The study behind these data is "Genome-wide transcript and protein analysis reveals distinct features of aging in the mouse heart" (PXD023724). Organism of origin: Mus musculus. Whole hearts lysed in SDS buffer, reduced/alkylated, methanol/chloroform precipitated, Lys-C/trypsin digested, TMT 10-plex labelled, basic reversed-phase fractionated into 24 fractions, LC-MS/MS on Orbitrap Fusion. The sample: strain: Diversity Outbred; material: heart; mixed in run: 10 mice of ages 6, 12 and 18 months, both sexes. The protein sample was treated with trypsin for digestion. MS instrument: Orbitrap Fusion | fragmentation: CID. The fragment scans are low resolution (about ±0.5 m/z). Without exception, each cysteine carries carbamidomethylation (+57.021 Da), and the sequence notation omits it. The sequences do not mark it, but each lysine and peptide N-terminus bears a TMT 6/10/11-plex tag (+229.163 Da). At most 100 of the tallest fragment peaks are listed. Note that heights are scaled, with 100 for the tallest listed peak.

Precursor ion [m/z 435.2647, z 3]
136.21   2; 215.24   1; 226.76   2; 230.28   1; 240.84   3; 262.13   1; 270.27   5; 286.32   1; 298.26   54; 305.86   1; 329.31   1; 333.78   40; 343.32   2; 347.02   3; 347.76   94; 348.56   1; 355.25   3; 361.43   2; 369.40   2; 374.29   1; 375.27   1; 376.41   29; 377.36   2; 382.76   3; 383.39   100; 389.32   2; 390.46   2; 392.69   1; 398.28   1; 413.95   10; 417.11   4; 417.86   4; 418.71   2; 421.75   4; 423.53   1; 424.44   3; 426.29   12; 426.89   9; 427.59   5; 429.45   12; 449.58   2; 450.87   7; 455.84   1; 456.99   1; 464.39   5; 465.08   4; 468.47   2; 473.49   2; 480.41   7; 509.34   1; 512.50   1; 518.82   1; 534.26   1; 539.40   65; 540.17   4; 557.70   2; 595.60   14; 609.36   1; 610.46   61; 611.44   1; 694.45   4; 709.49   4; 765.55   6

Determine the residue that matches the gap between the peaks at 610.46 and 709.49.
The two peaks differ by 99.03; this matches valine (V), residue mass 99.07.

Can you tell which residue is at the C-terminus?
It is lysine (K).

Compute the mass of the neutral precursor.
1302.772 Da, i.e. (m/z − 1.00728) × 3.

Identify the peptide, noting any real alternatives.
LHDVAYK (secure)

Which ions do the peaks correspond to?
b2(2+) (240.84) | y2(2+) (270.27) | b3(2+) (298.26) | b4(2+) (347.76) | y4(2+) (355.25) | y1 (376.41) | y1 13C (377.36) | b5(2+) (383.39) | parent-18(3+) (429.45) | b6(2+) (465.08) | b2 (480.41) | y2 (539.40) | b3 (595.60) | y3 (610.46) | y3 13C (611.44) | b4 (694.45) | y4 (709.49) | b5 (765.55)

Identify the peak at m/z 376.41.
m/z 376.41 is due to y1, that is, the last residue (K), charge 1+.

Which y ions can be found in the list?
y1, y2, y3 and y4.